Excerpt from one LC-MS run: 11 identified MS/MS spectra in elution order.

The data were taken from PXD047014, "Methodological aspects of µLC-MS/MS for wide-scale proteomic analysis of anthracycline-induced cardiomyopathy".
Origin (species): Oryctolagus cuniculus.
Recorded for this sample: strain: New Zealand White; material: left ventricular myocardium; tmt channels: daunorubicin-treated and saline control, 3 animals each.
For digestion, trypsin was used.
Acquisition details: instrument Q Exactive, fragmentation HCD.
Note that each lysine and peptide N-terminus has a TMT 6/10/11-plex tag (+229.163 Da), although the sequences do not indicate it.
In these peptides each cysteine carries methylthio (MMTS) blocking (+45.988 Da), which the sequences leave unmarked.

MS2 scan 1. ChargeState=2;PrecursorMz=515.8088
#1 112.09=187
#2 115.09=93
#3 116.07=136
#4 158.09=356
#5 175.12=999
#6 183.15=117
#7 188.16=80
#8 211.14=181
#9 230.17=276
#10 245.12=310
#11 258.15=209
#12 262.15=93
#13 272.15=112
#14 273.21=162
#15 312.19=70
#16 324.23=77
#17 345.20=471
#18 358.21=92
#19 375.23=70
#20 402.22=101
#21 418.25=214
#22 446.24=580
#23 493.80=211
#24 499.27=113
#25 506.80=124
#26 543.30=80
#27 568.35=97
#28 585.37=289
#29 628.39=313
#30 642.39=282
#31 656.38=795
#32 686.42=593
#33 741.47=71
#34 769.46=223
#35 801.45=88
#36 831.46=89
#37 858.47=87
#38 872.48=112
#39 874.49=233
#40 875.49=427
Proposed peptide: DTPLLSR (99%)
Monoisotopic mass: 1029.6021 Da
Precursor neutral mass: 1029.603 Da
What each peak is:
#1 112.09=187 "imm. R-17"
#2 115.09=93 "?"
#3 116.07=136 "?"
#4 158.09=356 "y1-17"
#5 175.12=999 "y1"
#6 183.15=117 "internal PL-28"
#7 188.16=80 "?"
#8 211.14=181 "internal PL"
#9 230.17=276 "intact tag"
#10 245.12=310 "y2-17"
#11 258.15=209 "?"
#12 262.15=93 "y2"
#13 272.15=112 "?"
#14 273.21=162 "?"
#15 312.19=70 "internal TPL"
#16 324.23=77 "internal PLL"
#17 345.20=471 "b1"
#18 358.21=92 "y3-17"
#19 375.23=70 "y3"
#20 402.22=101 "?"
#21 418.25=214 "a2"
#22 446.24=580 "b2"
#23 493.80=211 "?"
#24 499.27=113 "?"
#25 506.80=124 "precursor-18^2"
#26 543.30=80 "b3"
#27 568.35=97 "y5-17"
#28 585.37=289 "y5"
#29 628.39=313 "a4"
#30 642.39=282 "?"
#31 656.38=795 "b4"
#32 686.42=593 "y6"
#33 741.47=71 "a5"
#34 769.46=223 "b5"
#35 801.45=88 "?"
#36 831.46=89 "?"
#37 858.47=87 "?"
#38 872.48=112 "?"
#39 874.49=233 "?"
#40 875.49=427 "?"

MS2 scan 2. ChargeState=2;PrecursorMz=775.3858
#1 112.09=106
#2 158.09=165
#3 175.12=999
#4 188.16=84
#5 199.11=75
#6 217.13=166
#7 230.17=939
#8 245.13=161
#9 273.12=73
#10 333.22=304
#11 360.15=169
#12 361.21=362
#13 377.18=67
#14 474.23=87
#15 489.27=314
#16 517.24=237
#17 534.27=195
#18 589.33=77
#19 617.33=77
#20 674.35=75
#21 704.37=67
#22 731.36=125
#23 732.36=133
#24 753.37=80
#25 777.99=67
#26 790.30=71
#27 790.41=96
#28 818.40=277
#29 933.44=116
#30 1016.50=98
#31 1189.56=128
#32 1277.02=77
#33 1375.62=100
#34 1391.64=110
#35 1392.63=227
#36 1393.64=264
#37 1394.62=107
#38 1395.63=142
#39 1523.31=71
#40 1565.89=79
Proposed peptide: MQQGGSPTPFDR (99%)
Monoisotopic mass: 1548.7558 Da
Precursor neutral mass: 1548.757 Da
What each peak is:
#1 112.09=106 "imm. R-17"
#2 158.09=165 "y1-17"
#3 175.12=999 "y1"
#4 188.16=84 "?"
#5 199.11=75 "internal PT"
#6 217.13=166 "internal PF-28"
#7 230.17=939 "intact tag"
#8 245.13=161 "internal PF"
#9 273.12=73 "y2-17"
#10 333.22=304 "a1"
#11 360.15=169 "internal PFD"
#12 361.21=362 "b1"
#13 377.18=67 "?"
#14 474.23=87 "?"
#15 489.27=314 "b2"
#16 517.24=237 "y4-17"
#17 534.27=195 "y4"
#18 589.33=77 "a3"
#19 617.33=77 "b3"
#20 674.35=75 "b4"
#21 704.37=67 "?"
#22 731.36=125 "b5"
#23 732.36=133 "y6"
#24 753.37=80 "?"
#25 777.99=67 "?"
#26 790.30=71 "?"
#27 790.41=96 "a6"
#28 818.40=277 "b6"
#29 933.44=116 "y9"
#30 1016.50=98 "b8"
#31 1189.56=128 "y11"
#32 1277.02=77 "?"
#33 1375.62=100 "?"
#34 1391.64=110 "?"
#35 1392.63=227 "?"
#36 1393.64=264 "?"
#37 1394.62=107 "?"
#38 1395.63=142 "?"
#39 1523.31=71 "?"
#40 1565.89=79 "?"

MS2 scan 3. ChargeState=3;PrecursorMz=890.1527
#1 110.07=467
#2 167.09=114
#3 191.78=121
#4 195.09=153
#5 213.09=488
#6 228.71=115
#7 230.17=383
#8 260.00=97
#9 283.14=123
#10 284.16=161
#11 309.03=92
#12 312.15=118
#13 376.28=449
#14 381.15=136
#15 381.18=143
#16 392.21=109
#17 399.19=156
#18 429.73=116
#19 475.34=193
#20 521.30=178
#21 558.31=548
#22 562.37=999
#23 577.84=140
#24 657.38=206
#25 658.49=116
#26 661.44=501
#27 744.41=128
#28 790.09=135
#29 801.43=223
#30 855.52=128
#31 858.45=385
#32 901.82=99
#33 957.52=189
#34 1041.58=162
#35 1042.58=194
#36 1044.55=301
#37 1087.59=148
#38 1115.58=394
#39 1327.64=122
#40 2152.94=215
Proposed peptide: GGVDVSGGVSAPDVSLGEGHVSVK selected as M+1 (99%)
Monoisotopic mass: 2666.4281 Da
Precursor neutral mass: 2667.436 Da (M+1 peak)
What each peak is:
#1 110.07=467 "imm. H"
#2 167.09=114 "internal GH-28"
#3 191.78=121 "?"
#4 195.09=153 "internal GH"
#5 213.09=488 "internal PD"
#6 228.71=115 "?"
#7 230.17=383 "intact tag"
#8 260.00=97 "?"
#9 283.14=123 "?"
#10 284.16=161 "?"
#11 309.03=92 "?"
#12 312.15=118 "internal PDV"
#13 376.28=449 "y1"
#14 381.15=136 "internal GEGH"
#15 381.18=143 "?"
#16 392.21=109 "?"
#17 399.19=156 "internal PDVS"
#18 429.73=116 "?"
#19 475.34=193 "y2"
#20 521.30=178 "y8^2"
#21 558.31=548 "b4"
#22 562.37=999 "y3"
#23 577.84=140 "y9^2"
#24 657.38=206 "b5"
#25 658.49=116 "?"
#26 661.44=501 "y4"
#27 744.41=128 "b6"
#28 790.09=135 "?"
#29 801.43=223 "b7"
#30 855.52=128 "y6"
#31 858.45=385 "b8"
#32 901.82=99 "?"
#33 957.52=189 "b9"
#34 1041.58=162 "y8"
#35 1042.58=194 "y8 M+1"
#36 1044.55=301 "b10"
#37 1087.59=148 "a11"
#38 1115.58=394 "b11"
#39 1327.64=122 "?"
#40 2152.94=215 "?"

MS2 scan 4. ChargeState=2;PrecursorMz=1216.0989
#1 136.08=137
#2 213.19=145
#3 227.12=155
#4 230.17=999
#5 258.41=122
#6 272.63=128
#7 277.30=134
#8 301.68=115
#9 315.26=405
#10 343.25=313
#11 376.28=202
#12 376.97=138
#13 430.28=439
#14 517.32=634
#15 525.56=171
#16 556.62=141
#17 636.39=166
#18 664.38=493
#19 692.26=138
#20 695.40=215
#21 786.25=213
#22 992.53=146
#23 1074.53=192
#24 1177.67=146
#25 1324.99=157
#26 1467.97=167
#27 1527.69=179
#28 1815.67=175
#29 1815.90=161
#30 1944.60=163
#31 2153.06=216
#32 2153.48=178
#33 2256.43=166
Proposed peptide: ISSFPESESYSYETSMK selected as M+1 (90%)
Monoisotopic mass: 2429.1714 Da
Precursor neutral mass: 2430.183 Da (M+1 peak)
What each peak is:
#1 136.08=137 "imm. Y"
#2 213.19=145 "?"
#3 227.12=155 "?"
#4 230.17=999 "intact tag"
#5 258.41=122 "?"
#6 272.63=128 "?"
#7 277.30=134 "?"
#8 301.68=115 "?"
#9 315.26=405 "a1"
#10 343.25=313 "b1"
#11 376.28=202 "y1"
#12 376.97=138 "?"
#13 430.28=439 "b2"
#14 517.32=634 "b3"
#15 525.56=171 "?"
#16 556.62=141 "?"
#17 636.39=166 "a4"
#18 664.38=493 "b4"
#19 692.26=138 "?"
#20 695.40=215 "y4"
#21 786.25=213 "?"
#22 992.53=146 "?"
#23 1074.53=192 "y7"
#24 1177.67=146 "?"
#25 1324.99=157 "?"
#26 1467.97=167 "?"
#27 1527.69=179 "?"
#28 1815.67=175 "?"
#29 1815.90=161 "?"
#30 1944.60=163 "?"
#31 2153.06=216 "?"
#32 2153.48=178 "?"
#33 2256.43=166 "?"

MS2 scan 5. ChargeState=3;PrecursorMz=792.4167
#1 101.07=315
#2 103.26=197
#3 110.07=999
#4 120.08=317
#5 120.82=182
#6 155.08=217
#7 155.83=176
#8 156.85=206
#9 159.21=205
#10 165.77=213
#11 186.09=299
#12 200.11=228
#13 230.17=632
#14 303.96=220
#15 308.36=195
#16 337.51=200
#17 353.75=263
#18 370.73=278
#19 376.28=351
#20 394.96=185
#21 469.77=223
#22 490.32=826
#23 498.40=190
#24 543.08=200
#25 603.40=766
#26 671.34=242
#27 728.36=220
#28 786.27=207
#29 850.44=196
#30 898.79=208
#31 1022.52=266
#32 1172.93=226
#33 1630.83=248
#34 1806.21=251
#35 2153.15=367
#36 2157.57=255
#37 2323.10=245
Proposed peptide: M[Oxidation]FFGEGQASLSFSHLNK selected as M+1 (90%)
Monoisotopic mass: 2373.2193 Da
Precursor neutral mass: 2374.228 Da (M+1 peak)
What each peak is:
#1 101.07=315 "imm. Q"
#2 103.26=197 "?"
#3 110.07=999 "imm. H"
#4 120.08=317 "imm. F"
#5 120.82=182 "?"
#6 155.08=217 "?"
#7 155.83=176 "?"
#8 156.85=206 "?"
#9 159.21=205 "?"
#10 165.77=213 "?"
#11 186.09=299 "?"
#12 200.11=228 "?"
#13 230.17=632 "intact tag"
#14 303.96=220 "?"
#15 308.36=195 "?"
#16 337.51=200 "?"
#17 353.75=263 "?"
#18 370.73=278 "y4^2"
#19 376.28=351 "y1"
#20 394.96=185 "?"
#21 469.77=223 "?"
#22 490.32=826 "y2"
#23 498.40=190 "?"
#24 543.08=200 "?"
#25 603.40=766 "y3"
#26 671.34=242 "b3"
#27 728.36=220 "b4"
#28 786.27=207 "?"
#29 850.44=196 "?"
#30 898.79=208 "?"
#31 1022.52=266 "?"
#32 1172.93=226 "?"
#33 1630.83=248 "?"
#34 1806.21=251 "?"
#35 2153.15=367 "?"
#36 2157.57=255 "?"
#37 2323.10=245 "?"

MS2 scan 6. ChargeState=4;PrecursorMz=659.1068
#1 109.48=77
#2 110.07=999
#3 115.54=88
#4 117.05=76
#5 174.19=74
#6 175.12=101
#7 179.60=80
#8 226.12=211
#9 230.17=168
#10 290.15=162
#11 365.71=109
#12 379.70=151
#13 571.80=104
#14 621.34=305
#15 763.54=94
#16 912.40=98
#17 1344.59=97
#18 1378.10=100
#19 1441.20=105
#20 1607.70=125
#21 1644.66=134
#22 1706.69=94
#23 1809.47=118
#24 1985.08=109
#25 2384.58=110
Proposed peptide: LYDHIAEAVPQLHGELVLDDR selected as M+1 (90%)
Monoisotopic mass: 2631.3860 Da
Precursor neutral mass: 2632.398 Da (M+1 peak)
What each peak is:
#1 109.48=77 "?"
#2 110.07=999 "imm. H"
#3 115.54=88 "?"
#4 117.05=76 "?"
#5 174.19=74 "?"
#6 175.12=101 "y1"
#7 179.60=80 "?"
#8 226.12=211 "internal PQ"
#9 230.17=168 "intact tag"
#10 290.15=162 "y2"
#11 365.71=109 "y6^2"
#12 379.70=151 "b4^2"
#13 571.80=104 "b8^2"
#14 621.34=305 "b3"
#15 763.54=94 "?"
#16 912.40=98 "?"
#17 1344.59=97 "?"
#18 1378.10=100 "?"
#19 1441.20=105 "?"
#20 1607.70=125 "?"
#21 1644.66=134 "?"
#22 1706.69=94 "?"
#23 1809.47=118 "?"
#24 1985.08=109 "?"
#25 2384.58=110 "?"

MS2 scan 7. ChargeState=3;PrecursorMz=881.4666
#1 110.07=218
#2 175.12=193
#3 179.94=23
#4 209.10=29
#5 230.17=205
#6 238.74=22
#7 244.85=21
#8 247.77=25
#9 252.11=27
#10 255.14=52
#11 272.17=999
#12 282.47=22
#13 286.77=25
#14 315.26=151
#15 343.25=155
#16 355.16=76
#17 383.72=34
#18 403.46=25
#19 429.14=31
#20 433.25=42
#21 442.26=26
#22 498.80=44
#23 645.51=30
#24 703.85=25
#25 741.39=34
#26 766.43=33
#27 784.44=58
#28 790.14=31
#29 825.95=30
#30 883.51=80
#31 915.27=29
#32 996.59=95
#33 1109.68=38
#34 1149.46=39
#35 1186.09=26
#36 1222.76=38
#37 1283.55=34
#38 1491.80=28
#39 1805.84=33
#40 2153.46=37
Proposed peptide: IPEQSVLLLHACAHNPTGVDPR (99%)
Monoisotopic mass: 2641.3672 Da
Precursor neutral mass: 2641.378 Da
What each peak is:
#1 110.07=218 "imm. H"
#2 175.12=193 "y1"
#3 179.94=23 "?"
#4 209.10=29 "internal HA"
#5 230.17=205 "intact tag"
#6 238.74=22 "?"
#7 244.85=21 "?"
#8 247.77=25 "?"
#9 252.11=27 "internal HN"
#10 255.14=52 "y2-17"
#11 272.17=999 "y2"
#12 282.47=22 "?"
#13 286.77=25 "?"
#14 315.26=151 "a1"
#15 343.25=155 "b1"
#16 355.16=76 "internal PEQ"
#17 383.72=34 "?"
#18 403.46=25 "?"
#19 429.14=31 "internal HACA"
#20 433.25=42 "?"
#21 442.26=26 "?"
#22 498.80=44 "?"
#23 645.51=30 "?"
#24 703.85=25 "?"
#25 741.39=34 "y7"
#26 766.43=33 "b5-18"
#27 784.44=58 "b5"
#28 790.14=31 "?"
#29 825.95=30 "b13^2"
#30 883.51=80 "b6"
#31 915.27=29 "?"
#32 996.59=95 "b7"
#33 1109.68=38 "b8"
#34 1149.46=39 "?"
#35 1186.09=26 "?"
#36 1222.76=38 "b9"
#37 1283.55=34 "y12"
#38 1491.80=28 "?"
#39 1805.84=33 "?"
#40 2153.46=37 "?"

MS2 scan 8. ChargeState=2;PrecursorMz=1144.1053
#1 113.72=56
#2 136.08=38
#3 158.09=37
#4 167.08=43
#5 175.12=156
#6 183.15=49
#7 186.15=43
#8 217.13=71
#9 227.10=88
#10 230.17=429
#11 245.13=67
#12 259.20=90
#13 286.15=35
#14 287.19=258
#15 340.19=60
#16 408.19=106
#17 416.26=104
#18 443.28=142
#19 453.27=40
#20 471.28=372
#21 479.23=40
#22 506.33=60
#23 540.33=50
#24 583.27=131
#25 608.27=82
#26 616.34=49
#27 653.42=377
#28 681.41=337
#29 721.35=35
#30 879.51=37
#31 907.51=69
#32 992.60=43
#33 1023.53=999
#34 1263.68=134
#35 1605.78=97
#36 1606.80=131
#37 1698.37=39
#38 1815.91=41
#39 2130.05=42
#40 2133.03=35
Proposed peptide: GPSPIPELQDPFYAELQR selected as M+1 (90%)
Monoisotopic mass: 2285.1895 Da
Precursor neutral mass: 2286.196 Da (M+1 peak)
What each peak is:
#1 113.72=56 "?"
#2 136.08=38 "imm. Y"
#3 158.09=37 "y1-17"
#4 167.08=43 "?"
#5 175.12=156 "y1"
#6 183.15=49 "?"
#7 186.15=43 "?"
#8 217.13=71 "internal PF-28"
#9 227.10=88 "internal PE"
#10 230.17=429 "intact tag"
#11 245.13=67 "internal PF"
#12 259.20=90 "a1"
#13 286.15=35 "y2-17"
#14 287.19=258 "b1"
#15 340.19=60 "internal IPE"
#16 408.19=106 "internal PFY"
#17 416.26=104 "y3"
#18 443.28=142 "a3"
#19 453.27=40 "b3-18"
#20 471.28=372 "b3"
#21 479.23=40 "internal PFYA"
#22 506.33=60 "?"
#23 540.33=50 "?"
#24 583.27=131 "internal PELQD"
#25 608.27=82 "internal PFYAE"
#26 616.34=49 "y5"
#27 653.42=377 "a5"
#28 681.41=337 "b5"
#29 721.35=35 "internal PFYAEL"
#30 879.51=37 "a7"
#31 907.51=69 "b7"
#32 992.60=43 "?"
#33 1023.53=999 "y8"
#34 1263.68=134 "b10"
#35 1605.78=97 "y13"
#36 1606.80=131 "y13 M+1"
#37 1698.37=39 "?"
#38 1815.91=41 "y15"
#39 2130.05=42 "?"
#40 2133.03=35 "?"

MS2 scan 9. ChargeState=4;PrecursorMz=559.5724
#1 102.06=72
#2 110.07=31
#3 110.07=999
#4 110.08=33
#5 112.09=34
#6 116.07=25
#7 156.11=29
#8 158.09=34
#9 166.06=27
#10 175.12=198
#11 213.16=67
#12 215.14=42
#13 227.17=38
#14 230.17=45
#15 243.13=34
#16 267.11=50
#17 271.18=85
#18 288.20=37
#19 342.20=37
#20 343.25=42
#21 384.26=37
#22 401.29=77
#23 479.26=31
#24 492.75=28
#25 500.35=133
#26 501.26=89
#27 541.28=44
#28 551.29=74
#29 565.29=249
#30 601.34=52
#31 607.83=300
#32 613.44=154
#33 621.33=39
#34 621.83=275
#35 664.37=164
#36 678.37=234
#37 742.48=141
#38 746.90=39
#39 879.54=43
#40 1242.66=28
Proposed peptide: LEEERDQLIHELVLLR selected as M+1 (99%)
Monoisotopic mass: 2233.2633 Da
Precursor neutral mass: 2234.260 Da (M+1 peak)
What each peak is:
#1 102.06=72 "imm. E"
#2 110.07=31 "?"
#3 110.07=999 "imm. H"
#4 110.08=33 "?"
#5 112.09=34 "imm. R-17"
#6 116.07=25 "?"
#7 156.11=29 "?"
#8 158.09=34 "y1-17"
#9 166.06=27 "?"
#10 175.12=198 "y1"
#11 213.16=67 "internal LV"
#12 215.14=42 "internal EL-28"
#13 227.17=38 "internal LI"
#14 230.17=45 "intact tag"
#15 243.13=34 "internal EL"
#16 267.11=50 "internal HE"
#17 271.18=85 "y2-17"
#18 288.20=37 "y2"
#19 342.20=37 "internal ELV"
#20 343.25=42 "b1"
#21 384.26=37 "y3-17"
#22 401.29=77 "y3"
#23 479.26=31 "internal HELV"
#24 492.75=28 "b6-17^2"
#25 500.35=133 "y4"
#26 501.26=89 "b6^2"
#27 541.28=44 "b11^3"
#28 551.29=74 "?"
#29 565.29=249 "b7^2"
#30 601.34=52 "b3"
#31 607.83=300 "?"
#32 613.44=154 "y5"
#33 621.33=39 "?"
#34 621.83=275 "b8^2"
#35 664.37=164 "?"
#36 678.37=234 "b9^2"
#37 742.48=141 "y6"
#38 746.90=39 "b10^2"
#39 879.54=43 "y7"
#40 1242.66=28 "b8"

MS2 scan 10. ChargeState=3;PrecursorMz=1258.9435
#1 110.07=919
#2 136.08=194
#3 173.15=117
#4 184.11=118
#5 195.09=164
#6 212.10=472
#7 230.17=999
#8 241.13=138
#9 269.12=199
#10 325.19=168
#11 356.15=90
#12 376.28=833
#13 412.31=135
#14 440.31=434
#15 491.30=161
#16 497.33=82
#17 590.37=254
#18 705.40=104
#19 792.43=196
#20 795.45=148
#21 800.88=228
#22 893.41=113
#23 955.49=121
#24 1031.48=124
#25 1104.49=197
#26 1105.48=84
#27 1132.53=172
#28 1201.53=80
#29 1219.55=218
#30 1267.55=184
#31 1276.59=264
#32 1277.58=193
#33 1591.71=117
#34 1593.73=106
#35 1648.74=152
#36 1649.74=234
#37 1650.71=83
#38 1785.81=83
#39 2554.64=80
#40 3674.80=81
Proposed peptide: PLGPNSCSTSGPNLYLIHGPNLYCYSDVDK (99%)
Monoisotopic mass: 3773.7967 Da
Precursor neutral mass: 3773.809 Da
What each peak is:
#1 110.07=919 "imm. H"
#2 136.08=194 "imm. Y"
#3 173.15=117 "?"
#4 184.11=118 "internal PN-28"
#5 195.09=164 "internal HG"
#6 212.10=472 "internal PN"
#7 230.17=999 "intact tag"
#8 241.13=138 "?"
#9 269.12=199 "internal GPN"
#10 325.19=168 "internal PNL"
#11 356.15=90 "internal GPNS"
#12 376.28=833 "y1"
#13 412.31=135 "a2"
#14 440.31=434 "b2"
#15 491.30=161 "y2"
#16 497.33=82 "b3"
#17 590.37=254 "y3"
#18 705.40=104 "y4"
#19 792.43=196 "y5"
#20 795.45=148 "b6"
#21 800.88=228 "?"
#22 893.41=113 "y13^2"
#23 955.49=121 "y6"
#24 1031.48=124 "b8"
#25 1104.49=197 "y7"
#26 1105.48=84 "?"
#27 1132.53=172 "b9"
#28 1201.53=80 "?"
#29 1219.55=218 "b10"
#30 1267.55=184 "y8"
#31 1276.59=264 "b11"
#32 1277.58=193 "?"
#33 1591.71=117 "y11"
#34 1593.73=106 "?"
#35 1648.74=152 "y12"
#36 1649.74=234 "y12 M+1"
#37 1650.71=83 "?"
#38 1785.81=83 "y13"
#39 2554.64=80 "?"
#40 3674.80=81 "?"

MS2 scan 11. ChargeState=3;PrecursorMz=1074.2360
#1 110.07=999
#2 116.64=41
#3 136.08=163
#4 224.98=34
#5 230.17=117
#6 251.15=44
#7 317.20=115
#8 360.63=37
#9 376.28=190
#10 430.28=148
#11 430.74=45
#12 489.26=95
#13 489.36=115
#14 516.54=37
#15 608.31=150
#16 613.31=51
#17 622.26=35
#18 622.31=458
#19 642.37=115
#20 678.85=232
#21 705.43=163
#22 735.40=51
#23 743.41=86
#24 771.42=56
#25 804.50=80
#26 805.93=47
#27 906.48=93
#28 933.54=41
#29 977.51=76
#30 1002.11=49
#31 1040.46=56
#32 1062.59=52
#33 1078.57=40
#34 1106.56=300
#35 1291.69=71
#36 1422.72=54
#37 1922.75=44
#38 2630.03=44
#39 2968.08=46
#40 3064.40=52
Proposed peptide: SIPDTYAEHLIASGLMTQEEVSEIK selected as M+1 (99%)
Monoisotopic mass: 3218.6786 Da
Precursor neutral mass: 3219.686 Da (M+1 peak)
What each peak is:
#1 110.07=999 "imm. H"
#2 116.64=41 "?"
#3 136.08=163 "imm. Y"
#4 224.98=34 "?"
#5 230.17=117 "intact tag"
#6 251.15=44 "internal HL"
#7 317.20=115 "b1"
#8 360.63=37 "?"
#9 376.28=190 "y1"
#10 430.28=148 "b2"
#11 430.74=45 "?"
#12 489.26=95 "?"
#13 489.36=115 "y2"
#14 516.54=37 "?"
#15 608.31=150 "?"
#16 613.31=51 "b9-18^2"
#17 622.26=35 "?"
#18 622.31=458 "b9^2"
#19 642.37=115 "b4"
#20 678.85=232 "b10^2"
#21 705.43=163 "y4"
#22 735.40=51 "b11^2"
#23 743.41=86 "b5"
#24 771.42=56 "?"
#25 804.50=80 "y5"
#26 805.93=47 "?"
#27 906.48=93 "b6"
#28 933.54=41 "y6"
#29 977.51=76 "b7"
#30 1002.11=49 "?"
#31 1040.46=56 "?"
#32 1062.59=52 "y7"
#33 1078.57=40 "?"
#34 1106.56=300 "b8"
#35 1291.69=71 "y9"
#36 1422.72=54 "y10"
#37 1922.75=44 "?"
#38 2630.03=44 "?"
#39 2968.08=46 "?"
#40 3064.40=52 "?"